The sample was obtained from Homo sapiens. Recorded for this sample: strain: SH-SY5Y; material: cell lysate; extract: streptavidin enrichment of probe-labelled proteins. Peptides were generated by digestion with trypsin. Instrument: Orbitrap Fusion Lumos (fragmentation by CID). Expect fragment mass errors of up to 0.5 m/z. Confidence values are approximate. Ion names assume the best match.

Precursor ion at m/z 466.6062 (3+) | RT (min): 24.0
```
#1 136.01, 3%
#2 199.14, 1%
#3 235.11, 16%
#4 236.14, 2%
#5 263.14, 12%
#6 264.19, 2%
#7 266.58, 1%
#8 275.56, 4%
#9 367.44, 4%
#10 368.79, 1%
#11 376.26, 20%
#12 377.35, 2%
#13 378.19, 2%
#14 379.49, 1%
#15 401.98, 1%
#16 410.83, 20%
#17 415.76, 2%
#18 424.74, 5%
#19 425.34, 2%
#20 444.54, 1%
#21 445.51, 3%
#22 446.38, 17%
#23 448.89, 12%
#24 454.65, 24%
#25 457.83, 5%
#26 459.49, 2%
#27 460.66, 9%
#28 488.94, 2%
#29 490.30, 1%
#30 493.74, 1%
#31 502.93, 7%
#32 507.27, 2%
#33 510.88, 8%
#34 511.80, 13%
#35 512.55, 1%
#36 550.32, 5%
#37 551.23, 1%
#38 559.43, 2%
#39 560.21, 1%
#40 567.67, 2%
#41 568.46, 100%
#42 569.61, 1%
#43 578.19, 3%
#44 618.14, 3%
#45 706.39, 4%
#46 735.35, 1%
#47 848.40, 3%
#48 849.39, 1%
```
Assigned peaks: {"a2": 235.11, "b2": 263.14, "y2 2+": 367.44, "y1": 376.26, "y1 M+1": 377.35, "y3 2+": 410.83, "y4 2+": 446.38, "prec-H2O 3+": 460.66, "b4": 507.27, "y5 2+": 510.88, "b7 2+": 511.80, "y6 2+": 568.46, "b5": 578.19, "y7 2+": 618.14}
Top candidate: YVDEASK[TMT6plex]K[TMT6plex]
Confidence: high, 99%
Formula: C57[13C]8H106N12[15N]2O19
Error: -0.0 ppm
Cleavages seen: 7 of 7
From protein: Small ribosomal subunit protein uS9 (RPS16, P62249)
Position in protein: 99-106
Protein's organism: Homo sapiens
Measured neutral mass: 1396.797 Da
Order taken from the database: none